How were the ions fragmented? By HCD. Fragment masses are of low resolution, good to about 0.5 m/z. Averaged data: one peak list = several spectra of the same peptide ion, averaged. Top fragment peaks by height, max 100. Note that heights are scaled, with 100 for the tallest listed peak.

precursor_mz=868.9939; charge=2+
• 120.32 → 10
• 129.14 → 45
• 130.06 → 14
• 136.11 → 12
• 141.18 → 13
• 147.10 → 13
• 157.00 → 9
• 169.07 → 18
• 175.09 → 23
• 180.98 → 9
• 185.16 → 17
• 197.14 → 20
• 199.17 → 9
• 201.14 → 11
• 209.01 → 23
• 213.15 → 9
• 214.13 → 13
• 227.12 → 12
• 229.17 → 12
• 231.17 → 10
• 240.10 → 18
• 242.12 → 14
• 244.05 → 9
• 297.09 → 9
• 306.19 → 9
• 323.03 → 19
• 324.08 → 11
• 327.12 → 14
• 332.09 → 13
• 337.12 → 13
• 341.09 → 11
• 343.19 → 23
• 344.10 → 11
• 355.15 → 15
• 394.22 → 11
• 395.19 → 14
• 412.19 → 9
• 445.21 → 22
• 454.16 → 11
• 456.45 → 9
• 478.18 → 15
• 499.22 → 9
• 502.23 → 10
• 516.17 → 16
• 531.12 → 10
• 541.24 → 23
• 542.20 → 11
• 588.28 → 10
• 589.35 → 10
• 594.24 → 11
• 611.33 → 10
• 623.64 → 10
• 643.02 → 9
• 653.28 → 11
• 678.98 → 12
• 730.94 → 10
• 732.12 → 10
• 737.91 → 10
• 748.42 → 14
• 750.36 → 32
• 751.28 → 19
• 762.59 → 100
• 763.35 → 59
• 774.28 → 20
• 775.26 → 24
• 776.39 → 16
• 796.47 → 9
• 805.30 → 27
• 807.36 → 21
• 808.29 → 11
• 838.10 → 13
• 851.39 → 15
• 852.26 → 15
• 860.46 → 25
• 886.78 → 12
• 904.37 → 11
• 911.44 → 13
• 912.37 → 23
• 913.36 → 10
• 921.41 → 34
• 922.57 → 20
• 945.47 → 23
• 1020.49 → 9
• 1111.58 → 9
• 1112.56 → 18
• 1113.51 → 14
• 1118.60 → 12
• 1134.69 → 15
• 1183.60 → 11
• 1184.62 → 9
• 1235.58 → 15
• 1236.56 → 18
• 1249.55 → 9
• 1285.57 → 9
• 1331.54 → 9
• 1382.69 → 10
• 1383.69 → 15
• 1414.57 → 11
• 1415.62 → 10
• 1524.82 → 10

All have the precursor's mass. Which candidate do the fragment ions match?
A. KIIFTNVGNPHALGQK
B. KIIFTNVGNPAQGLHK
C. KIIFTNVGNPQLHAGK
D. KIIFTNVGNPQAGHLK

Option A. b and y ions that find a matching peak: 18 for A, 14 for B, 15 for C and 14 for D.

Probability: 99%
Peak annotations: y1-H2O 129.14, y1 147.10, a2 214.13, b2 242.12, a3 327.12, y3 332.09, b3-H2O 337.12, b3 355.15, y4 445.21, y5-NH3 499.22, b4 502.23, y5 516.17, y6 653.28, y14++ 748.42, y7 750.36, y7 isotope 751.28, y9 921.41, y9 isotope 922.57, y10 1020.49, y11 1134.69, y12 1235.58, y13 1382.69